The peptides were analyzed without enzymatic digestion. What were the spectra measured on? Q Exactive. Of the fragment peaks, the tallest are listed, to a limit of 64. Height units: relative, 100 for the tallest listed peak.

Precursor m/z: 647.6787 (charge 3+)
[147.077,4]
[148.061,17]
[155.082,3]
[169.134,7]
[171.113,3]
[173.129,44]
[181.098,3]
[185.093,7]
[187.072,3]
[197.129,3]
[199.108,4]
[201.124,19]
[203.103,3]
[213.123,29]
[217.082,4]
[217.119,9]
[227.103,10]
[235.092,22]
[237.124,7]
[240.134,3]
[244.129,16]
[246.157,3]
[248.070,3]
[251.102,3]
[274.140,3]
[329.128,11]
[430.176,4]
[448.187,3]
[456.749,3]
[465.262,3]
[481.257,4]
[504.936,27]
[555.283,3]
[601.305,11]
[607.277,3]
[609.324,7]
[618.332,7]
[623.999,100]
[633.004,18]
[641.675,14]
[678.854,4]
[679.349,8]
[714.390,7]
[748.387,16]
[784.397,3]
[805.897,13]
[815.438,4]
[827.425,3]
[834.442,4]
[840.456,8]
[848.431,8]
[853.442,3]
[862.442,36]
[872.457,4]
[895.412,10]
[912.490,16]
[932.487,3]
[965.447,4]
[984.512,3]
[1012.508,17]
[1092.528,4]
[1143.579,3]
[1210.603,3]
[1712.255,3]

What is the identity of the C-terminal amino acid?
Alanine, A.

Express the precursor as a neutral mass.
1940.014 Da [(m/z − 1.00728) × 3].

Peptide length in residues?
A total of 16 residues.

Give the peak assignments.
173.129 a2, 201.124 b2, 246.157 y2, 456.749 y8-17(2+), 465.262 y8(2+), 555.283 b9(2+), 601.305 y5-17, 618.332 y5, 641.675 precursor-18(3+), 678.854 y11(2+), 714.390 y6-17, 748.387 b6, 805.897 y13-17(2+), 815.438 y7-17, 848.431 b14(2+), 862.442 y14-17(2+), 912.490 y8-17, 984.512 a8, 1012.508 b8, 1092.528 b9-17, 1210.603 b10

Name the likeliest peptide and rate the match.
  SILDRYYTPTISRERA (99%)